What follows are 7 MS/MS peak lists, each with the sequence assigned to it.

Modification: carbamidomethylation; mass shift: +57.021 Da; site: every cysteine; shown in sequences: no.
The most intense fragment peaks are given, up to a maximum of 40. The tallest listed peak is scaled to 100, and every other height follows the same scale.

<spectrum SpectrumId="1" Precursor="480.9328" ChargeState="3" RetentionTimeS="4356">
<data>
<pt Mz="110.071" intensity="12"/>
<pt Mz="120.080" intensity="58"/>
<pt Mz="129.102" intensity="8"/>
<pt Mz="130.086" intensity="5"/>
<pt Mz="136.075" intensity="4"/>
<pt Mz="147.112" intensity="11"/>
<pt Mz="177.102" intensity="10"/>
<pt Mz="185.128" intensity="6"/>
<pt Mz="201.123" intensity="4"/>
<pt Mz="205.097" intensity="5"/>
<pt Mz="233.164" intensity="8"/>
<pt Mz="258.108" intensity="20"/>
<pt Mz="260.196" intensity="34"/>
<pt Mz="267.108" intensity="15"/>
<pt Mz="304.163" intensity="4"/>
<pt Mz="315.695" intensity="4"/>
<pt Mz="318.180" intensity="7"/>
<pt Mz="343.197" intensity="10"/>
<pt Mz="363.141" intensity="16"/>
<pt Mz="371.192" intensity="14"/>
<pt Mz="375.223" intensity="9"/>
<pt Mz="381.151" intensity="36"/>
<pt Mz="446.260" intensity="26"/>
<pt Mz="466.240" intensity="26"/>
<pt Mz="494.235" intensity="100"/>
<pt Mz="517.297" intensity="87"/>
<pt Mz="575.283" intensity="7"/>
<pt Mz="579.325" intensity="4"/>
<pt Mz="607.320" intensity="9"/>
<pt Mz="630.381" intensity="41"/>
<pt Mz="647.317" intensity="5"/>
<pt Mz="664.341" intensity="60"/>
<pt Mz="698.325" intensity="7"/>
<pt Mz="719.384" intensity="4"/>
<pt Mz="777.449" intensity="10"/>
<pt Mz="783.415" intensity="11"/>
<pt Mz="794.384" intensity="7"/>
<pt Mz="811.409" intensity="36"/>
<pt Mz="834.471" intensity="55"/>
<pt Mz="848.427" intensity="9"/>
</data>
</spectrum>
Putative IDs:
1. HENILGFIAADIK, probability 0.99
Assignments: 494.235 is b4; 517.297 is y5; 664.341 is b6; 120.080 is Imm-F; 834.471 is y8; 630.381 is y6; 381.151 is b3; 811.409 is b7; 260.196 is y2; 446.260 is y4; 466.240 is a4; 258.108 is internal AAD; 363.141 is b3-18; 267.108 is b2; 371.192 is internal IAAD; 110.071 is Imm-H; 783.415 is a7; 147.112 is y1; 777.449 is y7; 177.102 is internal GF-28; 375.223 is y3; 607.320 is b5; 129.102 is y1-18; 318.180 is internal LGF; 794.384 is b7-17; 185.128 is internal IA; 205.097 is internal GF; 647.317 is b6-17; 130.086 is y1-17; 304.163 is b5^2; 315.695 is y6^2; 579.325 is y11-17^2

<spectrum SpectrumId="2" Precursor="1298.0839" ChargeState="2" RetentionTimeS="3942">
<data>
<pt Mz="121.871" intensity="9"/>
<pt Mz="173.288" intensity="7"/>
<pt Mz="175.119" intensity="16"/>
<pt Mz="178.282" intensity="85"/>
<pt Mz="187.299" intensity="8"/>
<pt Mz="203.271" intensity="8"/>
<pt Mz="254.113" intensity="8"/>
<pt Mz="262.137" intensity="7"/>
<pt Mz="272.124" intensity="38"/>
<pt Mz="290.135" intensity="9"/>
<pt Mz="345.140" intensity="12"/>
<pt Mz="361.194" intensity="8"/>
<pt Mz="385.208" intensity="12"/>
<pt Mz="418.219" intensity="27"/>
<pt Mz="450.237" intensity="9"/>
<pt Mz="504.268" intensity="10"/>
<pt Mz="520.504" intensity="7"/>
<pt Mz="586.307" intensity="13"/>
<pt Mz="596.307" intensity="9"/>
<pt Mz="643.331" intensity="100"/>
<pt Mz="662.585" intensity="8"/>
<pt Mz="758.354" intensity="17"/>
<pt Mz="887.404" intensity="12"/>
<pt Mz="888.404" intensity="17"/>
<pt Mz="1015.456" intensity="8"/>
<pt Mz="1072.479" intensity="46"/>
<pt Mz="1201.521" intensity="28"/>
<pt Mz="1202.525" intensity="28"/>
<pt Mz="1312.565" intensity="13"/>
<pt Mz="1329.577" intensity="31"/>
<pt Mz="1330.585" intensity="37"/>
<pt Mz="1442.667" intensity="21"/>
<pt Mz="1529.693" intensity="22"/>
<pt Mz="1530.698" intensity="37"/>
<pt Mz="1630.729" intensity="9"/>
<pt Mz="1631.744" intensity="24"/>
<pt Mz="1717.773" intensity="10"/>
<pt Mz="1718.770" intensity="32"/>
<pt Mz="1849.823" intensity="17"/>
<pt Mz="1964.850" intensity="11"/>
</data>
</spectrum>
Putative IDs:
1. STTLTQDMSTSLQEGQEDGPAGWR, probability 0.99
Assignments: 643.331 is y6; 1072.479 is y10; 272.124 is b3-18; 1530.698 is y14 isotope; 1330.585 is y12 isotope; 1329.577 is y12; 1201.521 is y11; 1202.525 is y11 isotope; 418.219 is y3; 1529.693 is y14; 1442.667 is y13; 758.354 is y7; 175.119 is y1; 586.307 is y5; 1312.565 is y12-17; 385.208 is b4-18; 345.140 is internal TQD; 887.404 is y8; 1717.773 is y16; 504.268 is b5; 1630.729 is y15; 290.135 is b3; 1015.456 is y9; 361.194 is y2; 262.137 is a3

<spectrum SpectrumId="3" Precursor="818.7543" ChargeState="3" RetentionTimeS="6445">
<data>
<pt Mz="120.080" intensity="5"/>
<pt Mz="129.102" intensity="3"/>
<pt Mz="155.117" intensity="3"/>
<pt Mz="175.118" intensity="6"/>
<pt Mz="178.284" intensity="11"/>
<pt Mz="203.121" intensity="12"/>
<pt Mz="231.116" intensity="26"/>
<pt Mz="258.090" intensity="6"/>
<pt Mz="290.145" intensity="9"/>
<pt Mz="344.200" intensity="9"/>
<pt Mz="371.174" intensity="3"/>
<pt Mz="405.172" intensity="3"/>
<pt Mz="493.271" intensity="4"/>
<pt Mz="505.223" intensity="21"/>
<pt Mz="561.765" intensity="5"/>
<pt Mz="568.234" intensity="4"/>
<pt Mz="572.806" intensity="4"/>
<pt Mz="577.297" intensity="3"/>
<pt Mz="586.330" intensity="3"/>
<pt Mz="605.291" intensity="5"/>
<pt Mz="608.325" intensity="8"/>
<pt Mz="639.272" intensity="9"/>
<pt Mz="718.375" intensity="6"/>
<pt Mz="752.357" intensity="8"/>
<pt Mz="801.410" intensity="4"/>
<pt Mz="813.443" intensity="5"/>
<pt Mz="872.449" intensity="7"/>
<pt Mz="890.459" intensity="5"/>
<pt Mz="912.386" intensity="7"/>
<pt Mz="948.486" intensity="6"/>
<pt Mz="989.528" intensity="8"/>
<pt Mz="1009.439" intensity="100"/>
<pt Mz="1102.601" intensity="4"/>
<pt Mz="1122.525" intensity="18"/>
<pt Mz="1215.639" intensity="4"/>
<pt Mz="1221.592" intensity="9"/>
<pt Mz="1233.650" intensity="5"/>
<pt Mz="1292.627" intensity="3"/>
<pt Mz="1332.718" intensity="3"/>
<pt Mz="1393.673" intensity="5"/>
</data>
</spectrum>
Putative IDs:
1. VMLPYSSGILTAVLPCLAYDDR, probability 0.99
Assignments: 1009.439 is y8; 231.116 is b2; 505.223 is y8^2; 1122.525 is y9; 203.121 is a2; 639.272 is y5; 290.145 is y2; 1221.592 is y10; 344.200 is b3; 752.357 is y6; 912.386 is y7; 175.118 is y1; 258.090 is internal PC; 948.486 is b9; 1393.673 is y12; 561.765 is y9^2; 605.291 is internal PYSSGI; 1233.650 is b12; 568.234 is y4; 1215.639 is b12-18; 371.174 is internal LPC; 1292.627 is y11; 1332.718 is b13; 405.172 is y3

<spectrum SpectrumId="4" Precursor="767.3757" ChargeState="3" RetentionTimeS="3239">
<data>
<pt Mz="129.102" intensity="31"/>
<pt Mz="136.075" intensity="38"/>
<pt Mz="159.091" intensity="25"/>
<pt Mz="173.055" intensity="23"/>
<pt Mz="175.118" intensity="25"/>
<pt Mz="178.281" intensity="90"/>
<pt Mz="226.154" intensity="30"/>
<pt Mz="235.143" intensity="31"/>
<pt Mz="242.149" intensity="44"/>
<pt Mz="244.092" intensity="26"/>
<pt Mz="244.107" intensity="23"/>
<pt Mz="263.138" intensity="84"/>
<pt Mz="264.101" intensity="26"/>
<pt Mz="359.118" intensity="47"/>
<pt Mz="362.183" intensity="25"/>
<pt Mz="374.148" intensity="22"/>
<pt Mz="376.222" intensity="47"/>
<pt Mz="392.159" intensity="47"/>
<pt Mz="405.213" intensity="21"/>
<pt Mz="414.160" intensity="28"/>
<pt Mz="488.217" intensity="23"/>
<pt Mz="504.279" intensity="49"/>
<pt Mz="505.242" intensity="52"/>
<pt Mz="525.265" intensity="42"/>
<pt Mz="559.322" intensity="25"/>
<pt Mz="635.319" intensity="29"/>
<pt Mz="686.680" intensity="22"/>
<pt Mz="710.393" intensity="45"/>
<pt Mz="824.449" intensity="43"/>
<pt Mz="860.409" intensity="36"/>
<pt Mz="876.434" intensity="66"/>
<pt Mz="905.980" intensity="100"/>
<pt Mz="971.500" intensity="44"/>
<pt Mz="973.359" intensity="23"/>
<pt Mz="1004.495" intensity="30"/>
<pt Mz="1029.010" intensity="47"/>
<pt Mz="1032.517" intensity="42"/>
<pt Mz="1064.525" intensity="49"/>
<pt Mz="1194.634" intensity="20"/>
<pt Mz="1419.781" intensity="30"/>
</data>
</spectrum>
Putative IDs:
1. GDADMYDLPKKEDALLYQSK, probability 0.90
Assignments: 905.980 is y15^2; 263.138 is y4^2; 1064.525 is y18^2; 376.222 is y6^2; 359.118 is b4; 1029.010 is y17^2; 710.393 is y12^2; 971.500 is y16^2; 824.449 is y14^2; 525.265 is y4; 136.075 is Imm-Y; 129.102 is y1-18; 226.154 is internal PK; 1419.781 is y12; 244.092 is b3; 173.055 is b2; 405.213 is internal LYQ; 1194.634 is y10

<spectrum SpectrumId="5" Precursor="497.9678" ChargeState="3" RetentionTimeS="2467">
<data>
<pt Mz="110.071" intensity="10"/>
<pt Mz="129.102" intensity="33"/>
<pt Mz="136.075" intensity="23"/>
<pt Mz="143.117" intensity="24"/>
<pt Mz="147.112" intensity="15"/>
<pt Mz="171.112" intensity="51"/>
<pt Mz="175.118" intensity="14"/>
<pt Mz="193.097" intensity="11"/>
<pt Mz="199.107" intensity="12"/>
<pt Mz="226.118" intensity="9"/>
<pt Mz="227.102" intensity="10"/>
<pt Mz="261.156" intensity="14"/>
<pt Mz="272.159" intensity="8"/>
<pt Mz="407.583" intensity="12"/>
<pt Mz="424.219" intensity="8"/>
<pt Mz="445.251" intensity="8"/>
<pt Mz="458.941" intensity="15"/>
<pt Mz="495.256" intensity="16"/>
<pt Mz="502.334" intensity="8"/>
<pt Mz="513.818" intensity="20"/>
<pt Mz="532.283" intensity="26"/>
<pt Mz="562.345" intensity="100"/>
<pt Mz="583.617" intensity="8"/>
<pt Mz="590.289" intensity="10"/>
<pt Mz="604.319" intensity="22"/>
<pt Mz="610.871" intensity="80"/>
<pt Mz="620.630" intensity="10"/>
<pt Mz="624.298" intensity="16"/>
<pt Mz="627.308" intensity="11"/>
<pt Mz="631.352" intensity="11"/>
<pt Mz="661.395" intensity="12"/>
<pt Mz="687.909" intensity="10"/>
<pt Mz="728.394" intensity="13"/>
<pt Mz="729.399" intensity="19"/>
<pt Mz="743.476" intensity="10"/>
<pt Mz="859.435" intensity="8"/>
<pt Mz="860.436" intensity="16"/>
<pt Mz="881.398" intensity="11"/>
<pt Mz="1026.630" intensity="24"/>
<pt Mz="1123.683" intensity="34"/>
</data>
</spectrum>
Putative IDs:
1. VATPPPSVLQLNKK, probability 0.99
Assignments: 562.345 is y10^2; 610.871 is y11^2; 171.112 is b2; 1123.683 is y10; 129.102 is y1-18; 1026.630 is y9; 143.117 is a2; 513.818 is y9^2; 147.112 is y1; 661.395 is y12^2; 199.107 is internal TP; 407.583 is y11^3; 687.909 is y13-18^2; 743.476 is y6; 502.334 is y4; 272.159 is b3

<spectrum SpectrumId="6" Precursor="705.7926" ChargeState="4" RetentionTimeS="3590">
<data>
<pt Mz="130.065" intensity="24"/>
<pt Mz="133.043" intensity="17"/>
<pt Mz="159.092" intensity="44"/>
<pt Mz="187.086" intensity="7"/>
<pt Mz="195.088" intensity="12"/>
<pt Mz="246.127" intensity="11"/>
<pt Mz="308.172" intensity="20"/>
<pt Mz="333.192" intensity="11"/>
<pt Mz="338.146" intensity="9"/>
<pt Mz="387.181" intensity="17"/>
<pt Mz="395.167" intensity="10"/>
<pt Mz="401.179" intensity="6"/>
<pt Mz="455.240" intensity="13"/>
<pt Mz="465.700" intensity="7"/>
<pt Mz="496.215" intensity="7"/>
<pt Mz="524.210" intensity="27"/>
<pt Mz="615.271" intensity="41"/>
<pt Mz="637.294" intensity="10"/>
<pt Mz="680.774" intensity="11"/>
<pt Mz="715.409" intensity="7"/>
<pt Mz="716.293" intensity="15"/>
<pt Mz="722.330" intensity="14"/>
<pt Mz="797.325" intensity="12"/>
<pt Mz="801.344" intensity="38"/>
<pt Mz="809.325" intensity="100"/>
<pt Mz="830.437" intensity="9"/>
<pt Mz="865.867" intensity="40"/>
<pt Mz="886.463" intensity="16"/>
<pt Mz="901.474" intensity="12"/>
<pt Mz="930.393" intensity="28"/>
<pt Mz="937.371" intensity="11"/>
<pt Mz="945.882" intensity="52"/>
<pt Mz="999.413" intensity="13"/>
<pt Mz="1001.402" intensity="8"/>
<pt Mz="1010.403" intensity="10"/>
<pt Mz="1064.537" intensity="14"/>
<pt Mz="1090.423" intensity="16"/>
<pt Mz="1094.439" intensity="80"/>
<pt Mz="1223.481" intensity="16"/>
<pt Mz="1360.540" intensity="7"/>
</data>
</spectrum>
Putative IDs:
1. GHLFCWECLGEAHEPCDCQTWK, probability 0.99
Assignments: 809.325 is y13^2; 1094.439 is y8; 945.882 is y15^2; 159.092 is Imm-W; 615.271 is b5; 865.867 is y14^2; 801.344 is b6; 930.393 is b7; 308.172 is b3; 133.043 is Imm-C(cam); 1223.481 is y9; 1090.423 is b8; 716.293 is y11^2; 722.330 is y5; 455.240 is b4; 195.088 is b2; 680.774 is y10^2; 333.192 is y2; 937.371 is y15-17^2; 395.167 is internal GEAH; 1010.403 is y16^2; 338.146 is internal EAH; 1001.402 is y16-18^2; 1360.540 is y10; 465.700 is b7^2; 401.179 is b6^2

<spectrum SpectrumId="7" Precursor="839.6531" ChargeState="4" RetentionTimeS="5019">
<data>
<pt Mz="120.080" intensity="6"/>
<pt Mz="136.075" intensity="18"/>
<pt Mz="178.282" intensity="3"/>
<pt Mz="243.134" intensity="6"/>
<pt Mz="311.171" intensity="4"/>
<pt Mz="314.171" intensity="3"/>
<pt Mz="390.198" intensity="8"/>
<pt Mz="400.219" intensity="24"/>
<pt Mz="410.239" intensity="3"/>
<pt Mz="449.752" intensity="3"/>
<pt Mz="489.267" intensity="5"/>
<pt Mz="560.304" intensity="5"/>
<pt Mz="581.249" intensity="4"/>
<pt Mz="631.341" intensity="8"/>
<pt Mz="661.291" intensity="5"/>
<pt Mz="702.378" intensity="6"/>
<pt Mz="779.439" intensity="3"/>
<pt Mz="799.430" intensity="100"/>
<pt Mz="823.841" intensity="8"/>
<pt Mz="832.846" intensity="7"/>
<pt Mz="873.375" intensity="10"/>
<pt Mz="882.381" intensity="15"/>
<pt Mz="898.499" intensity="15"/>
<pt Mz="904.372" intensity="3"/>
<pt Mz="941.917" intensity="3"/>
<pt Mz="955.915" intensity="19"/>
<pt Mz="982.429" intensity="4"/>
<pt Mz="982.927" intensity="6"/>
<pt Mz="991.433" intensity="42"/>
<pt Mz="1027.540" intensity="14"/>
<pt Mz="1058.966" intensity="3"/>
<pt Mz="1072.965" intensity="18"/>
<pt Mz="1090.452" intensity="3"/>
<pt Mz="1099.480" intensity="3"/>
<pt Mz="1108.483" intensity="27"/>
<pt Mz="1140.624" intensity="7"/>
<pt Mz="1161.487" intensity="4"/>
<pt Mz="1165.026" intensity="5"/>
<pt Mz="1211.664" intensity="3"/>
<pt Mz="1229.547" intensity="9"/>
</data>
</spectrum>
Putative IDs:
1. DGAHHGPTMWAGTNSGSVFAYALEVPAAAVGGEK, probability 0.99
Assignments: 799.430 is y9; 991.433 is b20^2; 1108.483 is b22^2; 400.219 is y9^2; 955.915 is b19^2; 1072.965 is b21^2; 136.075 is Imm-Y; 898.499 is y10; 882.381 is b18^2; 1027.540 is y11; 873.375 is b18-18^2; 1229.547 is b24^2; 631.341 is y7; 823.841 is b17-18^2; 390.198 is y4; 1140.624 is y12; 832.846 is b17^2; 982.927 is b20-17^2; 243.134 is internal LE; 120.080 is Imm-F; 702.378 is y8; 489.267 is y5; 661.291 is b20^3; 1165.026 is b23^2; 560.304 is y6; 982.429 is b20-18^2; 311.171 is internal PAAA; 1161.487 is b11; 581.249 is b11^2; 904.372 is b9; 1090.452 is b10; 1211.664 is y13; 1099.480 is b22-18^2; 410.239 is internal PAAAV; 314.171 is internal ALE; 449.752 is y10^2

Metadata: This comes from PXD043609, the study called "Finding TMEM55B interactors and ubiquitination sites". Species of origin: Homo sapiens. Sample details: strain: U2OS; material: cells; genotype: overexpression of TMEM55B-GFP; extract: GFP immunoprecipitation, gel bands. The proteins underwent trypsin digestion. The instrument was Orbitrap Fusion Lumos, and the fragmentation method was HCD.